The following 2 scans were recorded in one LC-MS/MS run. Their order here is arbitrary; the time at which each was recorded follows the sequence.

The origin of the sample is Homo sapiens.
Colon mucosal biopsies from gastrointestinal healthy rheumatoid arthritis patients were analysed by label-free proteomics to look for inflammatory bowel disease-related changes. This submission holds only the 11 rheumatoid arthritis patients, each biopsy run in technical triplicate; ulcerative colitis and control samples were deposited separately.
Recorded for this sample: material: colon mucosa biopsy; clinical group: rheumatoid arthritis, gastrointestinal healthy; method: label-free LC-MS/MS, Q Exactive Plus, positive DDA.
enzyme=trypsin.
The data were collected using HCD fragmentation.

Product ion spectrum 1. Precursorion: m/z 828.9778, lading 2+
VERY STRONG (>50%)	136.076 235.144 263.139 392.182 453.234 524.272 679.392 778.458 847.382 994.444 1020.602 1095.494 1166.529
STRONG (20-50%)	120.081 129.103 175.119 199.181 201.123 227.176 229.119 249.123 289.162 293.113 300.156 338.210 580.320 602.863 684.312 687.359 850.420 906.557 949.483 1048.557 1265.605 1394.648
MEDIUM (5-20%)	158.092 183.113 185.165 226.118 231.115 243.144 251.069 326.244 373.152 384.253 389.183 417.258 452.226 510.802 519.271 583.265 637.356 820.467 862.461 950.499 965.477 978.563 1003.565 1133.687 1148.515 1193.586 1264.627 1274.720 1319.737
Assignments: immonium Y 136.076, y1-17 158.092, y1 175.119, int(KGG) 243.144, y3 289.162, int(IDA) 300.156, b3 338.210, y4 417.258, b4 453.234, y9^2 510.802, b5 524.272, y5 580.320, y11^2 602.863, b6 637.356, y6 679.392, y7 778.458, p-17^2 820.467, b8-17 862.461, y8 906.557, b9 978.563, y9-17 1003.565, y9 1020.602, y10 1133.687, y12 1319.737
Best hit: [-17.0265]-QIIDAINKVVYKGGR, 99%
tR = 153.6 min

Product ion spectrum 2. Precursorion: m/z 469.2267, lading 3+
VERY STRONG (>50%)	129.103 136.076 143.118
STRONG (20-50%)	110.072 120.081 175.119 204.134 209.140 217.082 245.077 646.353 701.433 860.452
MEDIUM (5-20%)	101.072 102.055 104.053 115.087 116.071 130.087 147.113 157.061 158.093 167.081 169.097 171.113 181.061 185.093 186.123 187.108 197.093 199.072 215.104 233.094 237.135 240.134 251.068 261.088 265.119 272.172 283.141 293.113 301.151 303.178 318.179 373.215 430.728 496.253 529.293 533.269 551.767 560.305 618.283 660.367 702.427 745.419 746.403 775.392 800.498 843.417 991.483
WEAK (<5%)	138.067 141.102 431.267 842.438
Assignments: immonium E 102.055, immonium M 104.053, y1-18 129.103, y1-17 130.087, a2 143.118, y1 147.113, b2 171.113, y2-18 186.123, y2-17 187.108, y2 204.134, y3-17 301.151, y3 318.179, y7^2 373.215, y8^2 430.728, y4 431.267, y9^2 496.253, y10-18^2 551.767, y5 560.305, y11^2 618.283, y7 745.419, y8-18 842.438, y8-17 843.417, y8 860.452, y9 991.483
Best hit: AVDEMN[+0.9840]GKELNGK, 99%
tR = 32.9 min